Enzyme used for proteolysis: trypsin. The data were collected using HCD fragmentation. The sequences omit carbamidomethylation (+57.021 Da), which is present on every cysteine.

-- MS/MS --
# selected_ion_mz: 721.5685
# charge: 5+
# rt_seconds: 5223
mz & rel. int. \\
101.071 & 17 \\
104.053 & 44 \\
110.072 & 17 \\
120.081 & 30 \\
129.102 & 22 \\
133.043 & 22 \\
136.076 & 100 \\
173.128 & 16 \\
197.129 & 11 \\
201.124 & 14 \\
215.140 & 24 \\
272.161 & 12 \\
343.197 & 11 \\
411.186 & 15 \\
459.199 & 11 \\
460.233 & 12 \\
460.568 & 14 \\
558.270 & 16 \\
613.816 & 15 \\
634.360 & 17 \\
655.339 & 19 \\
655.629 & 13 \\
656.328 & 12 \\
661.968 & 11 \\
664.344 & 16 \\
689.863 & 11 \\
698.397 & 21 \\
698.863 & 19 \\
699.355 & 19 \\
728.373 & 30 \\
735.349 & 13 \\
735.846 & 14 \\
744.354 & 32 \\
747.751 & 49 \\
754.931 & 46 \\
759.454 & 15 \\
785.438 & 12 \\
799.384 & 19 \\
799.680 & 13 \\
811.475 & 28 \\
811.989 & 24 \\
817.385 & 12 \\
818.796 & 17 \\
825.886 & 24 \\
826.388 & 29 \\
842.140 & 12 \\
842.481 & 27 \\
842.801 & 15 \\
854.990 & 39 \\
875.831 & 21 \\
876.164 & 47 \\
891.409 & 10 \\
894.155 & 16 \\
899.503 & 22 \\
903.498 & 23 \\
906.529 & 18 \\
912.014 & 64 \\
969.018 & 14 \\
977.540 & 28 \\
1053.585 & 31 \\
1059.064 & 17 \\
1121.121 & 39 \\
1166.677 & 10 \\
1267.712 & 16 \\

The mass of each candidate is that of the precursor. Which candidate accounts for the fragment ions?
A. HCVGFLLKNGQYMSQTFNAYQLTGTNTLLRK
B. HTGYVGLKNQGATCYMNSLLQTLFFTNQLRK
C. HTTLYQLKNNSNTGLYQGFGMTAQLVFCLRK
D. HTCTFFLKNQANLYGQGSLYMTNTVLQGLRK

Option: B; peptide: HTGYVGLKNQGATCYMNSLLQTLFFTNQLRK.

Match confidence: 0.99
Fragment annotation: 136.076 = imm. Y; 912.014 = y(15)++; 754.931 = y(12)++; 104.053 = imm. M; 854.990 = y(14)++; 744.354 = b(14)++; 1053.585 = y(8)+; 120.081 = imm. F; 728.373 = b(7)+; 826.388 = b(15)++ iso1; 811.475 = y(13)++; 977.540 = y(16)++; 215.140 = internal TL; 825.886 = b(15)++; 903.498 = y(15)-NH3++; 129.102 = y(1)-H2O+; 133.043 = imm. C(cam); 698.397 = y(11)++; 655.339 = b(13)-H2O++; 906.529 = y(7)+; 110.072 = imm. H; 101.071 = imm. Q; 1059.064 = y(17)++; 634.360 = y(10)++; 664.344 = b(13)++; 1267.712 = y(10)+; 173.128 = internal SL-CO; 558.270 = b(5)+; 613.816 = b(12)++; 759.454 = y(6)+; 735.846 = b(14)-NH3++; 969.018 = y(16)-NH3++; 201.124 = internal SL; 735.349 = b(14)-H2O++; 817.385 = b(15)-NH3++; 343.197 = internal LQT; 197.129 = internal TL-H2O; 459.199 = b(4)+; 891.409 = b(16)++; 1166.677 = y(9)+